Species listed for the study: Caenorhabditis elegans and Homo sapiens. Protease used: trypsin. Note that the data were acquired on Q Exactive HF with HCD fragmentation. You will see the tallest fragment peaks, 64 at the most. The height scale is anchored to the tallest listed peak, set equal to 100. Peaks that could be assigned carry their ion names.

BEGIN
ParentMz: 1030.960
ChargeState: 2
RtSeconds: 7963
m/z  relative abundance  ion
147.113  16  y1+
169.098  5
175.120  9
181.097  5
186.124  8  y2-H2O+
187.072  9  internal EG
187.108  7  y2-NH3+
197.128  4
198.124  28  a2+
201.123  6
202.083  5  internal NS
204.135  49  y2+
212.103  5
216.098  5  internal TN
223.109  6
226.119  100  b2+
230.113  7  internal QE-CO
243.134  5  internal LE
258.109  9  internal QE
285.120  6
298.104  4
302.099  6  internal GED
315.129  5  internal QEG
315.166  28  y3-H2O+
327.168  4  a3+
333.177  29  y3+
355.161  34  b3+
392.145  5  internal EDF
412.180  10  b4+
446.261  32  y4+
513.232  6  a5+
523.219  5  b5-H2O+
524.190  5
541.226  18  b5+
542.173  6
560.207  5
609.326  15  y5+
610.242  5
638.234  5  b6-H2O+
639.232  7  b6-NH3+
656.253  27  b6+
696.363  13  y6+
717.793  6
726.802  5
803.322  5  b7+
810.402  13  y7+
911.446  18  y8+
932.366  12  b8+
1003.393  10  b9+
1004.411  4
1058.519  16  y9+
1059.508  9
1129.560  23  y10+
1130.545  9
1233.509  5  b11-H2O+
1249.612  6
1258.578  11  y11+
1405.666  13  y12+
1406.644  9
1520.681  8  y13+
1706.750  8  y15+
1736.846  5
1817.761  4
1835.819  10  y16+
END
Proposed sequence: PQEGEDFEAFTNSYLEGK
Estimated probability: 99%
Not ruled out: n/a
Modifications: none | Chemical formula: C91H129N21O34 | Protein match: Protein disulfide-isomerase 1 (pdi-1, Q17967) | Location: 329-346 | Species: Caenorhabditis elegans | Observed mass: 2059.905 Da